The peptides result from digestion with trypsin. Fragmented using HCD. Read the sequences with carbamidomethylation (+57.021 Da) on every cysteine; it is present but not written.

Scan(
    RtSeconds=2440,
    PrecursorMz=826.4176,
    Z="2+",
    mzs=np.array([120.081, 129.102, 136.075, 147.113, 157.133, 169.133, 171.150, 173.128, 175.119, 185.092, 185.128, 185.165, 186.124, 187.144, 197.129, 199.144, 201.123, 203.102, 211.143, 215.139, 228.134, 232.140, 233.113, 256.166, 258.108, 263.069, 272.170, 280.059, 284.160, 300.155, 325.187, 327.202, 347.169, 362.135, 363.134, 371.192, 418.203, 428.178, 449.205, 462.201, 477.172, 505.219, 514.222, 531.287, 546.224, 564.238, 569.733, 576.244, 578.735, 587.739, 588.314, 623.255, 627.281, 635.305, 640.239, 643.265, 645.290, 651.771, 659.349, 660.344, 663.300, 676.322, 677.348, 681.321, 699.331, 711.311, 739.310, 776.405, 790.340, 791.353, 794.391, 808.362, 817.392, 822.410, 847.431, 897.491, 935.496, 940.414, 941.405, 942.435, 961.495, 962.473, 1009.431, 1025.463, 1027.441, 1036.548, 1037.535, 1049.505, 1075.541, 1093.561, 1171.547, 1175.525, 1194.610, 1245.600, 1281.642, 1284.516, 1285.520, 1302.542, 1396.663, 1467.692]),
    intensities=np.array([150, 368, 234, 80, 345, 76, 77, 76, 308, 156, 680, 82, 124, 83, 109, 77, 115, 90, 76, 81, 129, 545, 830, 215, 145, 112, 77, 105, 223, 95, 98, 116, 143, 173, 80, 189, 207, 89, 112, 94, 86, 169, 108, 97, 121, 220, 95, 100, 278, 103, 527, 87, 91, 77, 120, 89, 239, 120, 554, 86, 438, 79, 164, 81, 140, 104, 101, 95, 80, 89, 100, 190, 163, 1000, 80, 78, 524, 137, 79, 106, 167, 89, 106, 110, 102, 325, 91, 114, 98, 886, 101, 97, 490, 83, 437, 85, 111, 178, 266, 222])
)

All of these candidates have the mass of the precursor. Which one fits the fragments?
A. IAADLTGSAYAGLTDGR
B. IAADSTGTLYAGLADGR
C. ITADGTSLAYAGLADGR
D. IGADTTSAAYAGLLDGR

Option B.

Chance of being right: 99%
Ion assignments: y8 = 822.410 | y11 = 1093.561 | b2 = 185.128 | y7 = 659.349 | y2 = 232.140 | y6 = 588.314 | y9 = 935.496 | y12 = 1194.610 | y13 = 1281.642 | a2 = 157.133 | y10 = 1036.548 | y1 = 175.119 | y14 = 1396.663 | imm Y = 136.075 | y15 = 1467.692 | b3 = 256.166 | y4 = 418.203 | b4 = 371.192 | int AAD = 258.108 | y3 = 347.169 | b8-H2O = 699.331 | int TL-H2O = 197.129 | y11-H2O = 1075.541 | y5 = 531.287 | int LAD = 300.155 | int TL-CO = 187.144 | int TL = 215.139